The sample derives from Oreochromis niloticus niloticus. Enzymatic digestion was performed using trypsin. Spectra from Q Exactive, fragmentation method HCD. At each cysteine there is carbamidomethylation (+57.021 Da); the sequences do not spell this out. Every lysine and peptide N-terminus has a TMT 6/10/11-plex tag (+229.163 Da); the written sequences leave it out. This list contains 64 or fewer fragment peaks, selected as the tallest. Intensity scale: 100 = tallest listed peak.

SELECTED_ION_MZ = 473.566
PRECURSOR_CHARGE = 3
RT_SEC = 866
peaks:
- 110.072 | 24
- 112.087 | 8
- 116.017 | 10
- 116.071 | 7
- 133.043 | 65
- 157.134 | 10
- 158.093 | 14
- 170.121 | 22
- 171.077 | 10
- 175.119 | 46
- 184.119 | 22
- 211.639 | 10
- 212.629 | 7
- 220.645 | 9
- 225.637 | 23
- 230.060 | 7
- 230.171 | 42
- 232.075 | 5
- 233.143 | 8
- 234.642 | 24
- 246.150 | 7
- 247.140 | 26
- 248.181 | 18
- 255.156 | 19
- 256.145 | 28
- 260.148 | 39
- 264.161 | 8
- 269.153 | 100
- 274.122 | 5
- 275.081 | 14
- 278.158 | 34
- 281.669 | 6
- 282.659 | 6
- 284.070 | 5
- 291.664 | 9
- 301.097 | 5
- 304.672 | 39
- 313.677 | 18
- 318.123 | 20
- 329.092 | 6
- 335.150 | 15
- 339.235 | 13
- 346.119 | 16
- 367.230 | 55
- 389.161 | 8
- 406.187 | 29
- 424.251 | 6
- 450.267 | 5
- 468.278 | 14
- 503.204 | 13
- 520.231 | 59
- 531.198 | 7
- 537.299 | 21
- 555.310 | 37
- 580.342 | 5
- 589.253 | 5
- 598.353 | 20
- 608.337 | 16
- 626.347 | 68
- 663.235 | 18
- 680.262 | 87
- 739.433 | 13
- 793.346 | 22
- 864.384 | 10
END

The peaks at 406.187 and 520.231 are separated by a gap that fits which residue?
They sit 114.044 apart, and that matches asparagine (N) (residue mass 114.043).

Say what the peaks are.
{"Imm-H": 110.072, "Imm-R-17": 112.087, "Imm-C(cam)": 133.043, "y1-17": 158.093, "y1": 175.119, "b1^2": 184.119, "b2-18^2": 225.637, "whole tag": 230.171, "AC internal": 232.075, "b2^2": 234.642, "b3-18^2": 269.153, "LC internal": 274.122, "CN internal": 275.081, "b3^2": 278.158, "b4-18^2": 304.672, "b4^2": 313.677, "y2-17": 318.123, "y2": 335.150, "a1": 339.235, "CNA internal": 346.119, "b1": 367.230, "y3-17": 389.161, "y3": 406.187, "b2-18": 450.267, "b2": 468.278, "y4-17": 503.204, "y4": 520.231, "b3-18": 537.299, "b3": 555.310, "a4": 598.353, "b4-18": 608.337, "b4": 626.347, "y5-17": 663.235, "y5": 680.262, "b5": 739.433, "y6": 793.346, "y7": 864.384}

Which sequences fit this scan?
HTSALCNACR
Posterior probability: 0.99

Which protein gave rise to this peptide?
Talin 2a (TLN2, A0A669DSP6), residues 1521 to 1530; the same sequence is also encoded elsewhere (other genes: 1).

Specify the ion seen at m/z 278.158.
The identity of the m/z 278.158 peak is b3^2: the first 3 residues (HTS), charge 2+.

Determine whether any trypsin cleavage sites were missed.
No, none.

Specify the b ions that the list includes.
b1, b2, b3, b4 and b5.